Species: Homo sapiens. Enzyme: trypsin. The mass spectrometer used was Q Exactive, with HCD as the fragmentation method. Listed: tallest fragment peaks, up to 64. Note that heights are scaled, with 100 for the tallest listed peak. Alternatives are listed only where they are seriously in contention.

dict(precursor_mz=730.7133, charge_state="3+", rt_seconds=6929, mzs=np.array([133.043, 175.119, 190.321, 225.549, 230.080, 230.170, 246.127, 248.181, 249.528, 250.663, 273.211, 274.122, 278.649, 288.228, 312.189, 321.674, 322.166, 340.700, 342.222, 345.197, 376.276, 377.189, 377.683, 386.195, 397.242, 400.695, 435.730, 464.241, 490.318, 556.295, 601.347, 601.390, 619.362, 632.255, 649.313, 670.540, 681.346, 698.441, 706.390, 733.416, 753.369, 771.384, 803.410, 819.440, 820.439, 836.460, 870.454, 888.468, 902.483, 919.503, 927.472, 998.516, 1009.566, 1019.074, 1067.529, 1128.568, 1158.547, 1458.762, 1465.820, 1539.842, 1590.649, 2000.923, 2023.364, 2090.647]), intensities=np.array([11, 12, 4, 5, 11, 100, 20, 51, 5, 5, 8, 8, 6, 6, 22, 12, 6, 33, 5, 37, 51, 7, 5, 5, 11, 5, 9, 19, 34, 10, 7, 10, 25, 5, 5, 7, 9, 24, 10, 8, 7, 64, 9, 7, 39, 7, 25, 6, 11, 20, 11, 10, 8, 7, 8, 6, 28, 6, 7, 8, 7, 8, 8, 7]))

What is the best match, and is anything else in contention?
[+229.1629]-DPNSQVGAC[+57.0215]IVNSENK[+229.1629] 99%

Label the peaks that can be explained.
133.043 -> Imm-C(cam) | 230.170 -> whole tag | 246.127 -> int. C[+57.0215]I-CO | 274.122 -> int. C[+57.0215]I | 345.197 -> b1 | 376.276 -> y1 | 490.318 -> y2 | 556.295 -> b3 | 601.347 -> y3-H2O | 619.362 -> y3 | 706.390 -> y4 | 753.369 -> b5-H2O | 771.384 -> b5 | 803.410 -> y5-NH3 | 820.439 -> y5 | 870.454 -> b6 | 902.483 -> y6-NH3 | 919.503 -> y6 | 927.472 -> b7 | 998.516 -> b8 | 1158.547 -> b9

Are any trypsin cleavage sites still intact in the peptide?
None were missed.

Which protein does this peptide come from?
Deoxycytidylate deaminase (DCTD, P32321), residues 32 to 47.

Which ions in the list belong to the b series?
b1, b3, b5, b6, b7, b8 and b9.